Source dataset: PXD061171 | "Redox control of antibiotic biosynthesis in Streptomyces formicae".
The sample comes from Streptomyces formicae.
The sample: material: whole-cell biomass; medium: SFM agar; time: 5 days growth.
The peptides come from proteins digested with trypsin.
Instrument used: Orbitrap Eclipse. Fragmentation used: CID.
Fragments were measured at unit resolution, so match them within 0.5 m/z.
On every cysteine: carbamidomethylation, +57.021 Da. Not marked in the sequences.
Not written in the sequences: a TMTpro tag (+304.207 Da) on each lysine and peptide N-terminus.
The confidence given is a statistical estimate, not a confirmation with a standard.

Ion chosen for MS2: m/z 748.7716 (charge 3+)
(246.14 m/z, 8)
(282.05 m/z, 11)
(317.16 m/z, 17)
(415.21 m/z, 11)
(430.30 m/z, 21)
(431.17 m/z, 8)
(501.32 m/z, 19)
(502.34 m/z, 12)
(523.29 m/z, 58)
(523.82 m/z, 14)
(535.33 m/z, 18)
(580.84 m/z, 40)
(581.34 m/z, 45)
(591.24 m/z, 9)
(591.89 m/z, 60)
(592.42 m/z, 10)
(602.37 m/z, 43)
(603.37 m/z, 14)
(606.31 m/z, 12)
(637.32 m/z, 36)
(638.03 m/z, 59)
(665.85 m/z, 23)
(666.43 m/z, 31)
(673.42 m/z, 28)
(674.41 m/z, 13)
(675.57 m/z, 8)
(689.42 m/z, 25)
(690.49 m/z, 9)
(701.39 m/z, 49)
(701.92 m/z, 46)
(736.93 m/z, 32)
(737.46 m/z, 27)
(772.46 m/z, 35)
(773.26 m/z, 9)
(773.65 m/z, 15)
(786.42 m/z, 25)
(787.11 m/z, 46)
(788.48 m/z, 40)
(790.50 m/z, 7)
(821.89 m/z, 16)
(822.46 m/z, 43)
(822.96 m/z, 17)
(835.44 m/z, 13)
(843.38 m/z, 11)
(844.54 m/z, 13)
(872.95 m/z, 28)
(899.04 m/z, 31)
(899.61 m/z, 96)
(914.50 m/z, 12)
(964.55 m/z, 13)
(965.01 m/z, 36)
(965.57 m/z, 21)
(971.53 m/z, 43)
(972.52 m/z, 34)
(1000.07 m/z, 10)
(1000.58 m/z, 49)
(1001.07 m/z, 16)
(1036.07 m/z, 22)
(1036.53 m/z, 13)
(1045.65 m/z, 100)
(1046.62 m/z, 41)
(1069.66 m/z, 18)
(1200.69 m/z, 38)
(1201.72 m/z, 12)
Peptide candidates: {"TALVTGAGQGIGAAVATALAAR": "probable"}
Molecular formula: C91[13C]7H171N27[15N]2O30
Calculated monoisotopic mass: 2243.2922 Da
Protein's organism: Streptomyces formicae
Neutral mass: 2243.293 Da
Stretches of unproven order: T1-V4, G6-I11
Peak identities: y2 at 246.14; y3 at 317.16; y4 at 430.30; y5 at 501.32; y6 at 602.37; y7 at 673.42; y8 at 772.46; y9 at 843.38; y10 at 914.50; y11 at 971.53; b4 at 689.42; b5 at 790.50; b11^2+ at 637.32; b12^2+ at 665.85; b13^2+ at 701.39; b14^2+ at 736.93; b15^2+ at 786.42; b16^2+ at 822.46; b17^2+ at 872.95; b19^2+ at 965.01; b20^2+ at 1000.58; b21^2+ at 1036.07; b18-18^2+ at 899.04; y4 iso1 at 431.17; y6 iso1 at 603.37; y7 iso1 at 674.41; b4 iso1 at 690.49; y8 iso1 at 773.26; y11 iso1 at 972.52